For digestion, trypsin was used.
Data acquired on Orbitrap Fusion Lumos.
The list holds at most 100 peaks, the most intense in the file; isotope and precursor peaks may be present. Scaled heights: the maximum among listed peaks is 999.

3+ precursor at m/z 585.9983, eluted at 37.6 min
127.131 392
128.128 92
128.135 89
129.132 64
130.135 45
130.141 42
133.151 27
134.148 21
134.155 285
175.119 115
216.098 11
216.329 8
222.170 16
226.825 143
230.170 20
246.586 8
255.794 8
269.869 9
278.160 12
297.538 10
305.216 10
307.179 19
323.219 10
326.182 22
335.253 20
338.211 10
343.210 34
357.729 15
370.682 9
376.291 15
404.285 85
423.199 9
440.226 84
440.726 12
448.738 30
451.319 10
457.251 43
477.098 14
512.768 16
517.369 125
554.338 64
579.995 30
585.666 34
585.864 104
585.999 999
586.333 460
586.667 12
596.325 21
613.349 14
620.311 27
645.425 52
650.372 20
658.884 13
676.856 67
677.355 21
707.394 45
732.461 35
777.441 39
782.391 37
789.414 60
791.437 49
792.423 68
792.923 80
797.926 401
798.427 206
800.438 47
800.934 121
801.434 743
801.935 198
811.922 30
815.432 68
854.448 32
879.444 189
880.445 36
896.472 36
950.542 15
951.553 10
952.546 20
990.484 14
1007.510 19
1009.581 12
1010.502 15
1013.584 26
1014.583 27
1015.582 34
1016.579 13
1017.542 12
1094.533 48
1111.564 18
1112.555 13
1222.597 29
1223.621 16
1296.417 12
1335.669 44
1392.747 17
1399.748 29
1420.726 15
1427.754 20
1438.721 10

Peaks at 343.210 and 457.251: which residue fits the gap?
The gap comes to 114.041. The residue that fits is asparagine (N), residue mass 114.043.

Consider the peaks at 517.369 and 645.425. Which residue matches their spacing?
A residue mass of 128.059, that of glutamine (Q), matches the observed gap of 128.056.

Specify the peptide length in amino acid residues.
Residues: 13.

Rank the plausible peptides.
(+304.21)-VLQSQPGERNPAR, secure, 99%

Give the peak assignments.
127.13,reporter ion
128.13,reporter ion
128.14,reporter ion
129.13,reporter ion
130.14,reporter ion
130.14,reporter ion
133.15,reporter ion
134.15,reporter ion
134.16,reporter ion
175.12,y1
305.22,intact tag
307.18,y5 2+
326.18,y3-NH3
343.21,y3
376.29,a1
404.29,b1
440.23,y4-NH3
448.74,y8 2+
457.25,y4
512.77,y9 2+
517.37,b2
580.00,precursor-H2O 3+
586.00,precursor 3+
586.33,precursor 3+ M+1
586.67,precursor 3+ M+2
596.33,y5-NH3
613.35,y5
620.31,y11 2+
645.43,b3
650.37,b9 2+
676.86,y12 2+
677.36,y12 2+ M+1
707.39,b10 2+
732.46,b4
782.39,y7-NH3
791.44,b12 2+
879.44,y8-NH3
880.45,y8-NH3 M+1
896.47,y8
1007.51,y9-NH3
1014.58,b7
1015.58,b7 M+1
1016.58,b7 M+2
1094.53,y10-NH3
1111.56,y10
1222.60,y11-NH3
1335.67,y12-NH3

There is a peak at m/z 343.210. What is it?
The ion at m/z 343.210 is y3, corresponding to the last 3 residues (PAR), charge 1+.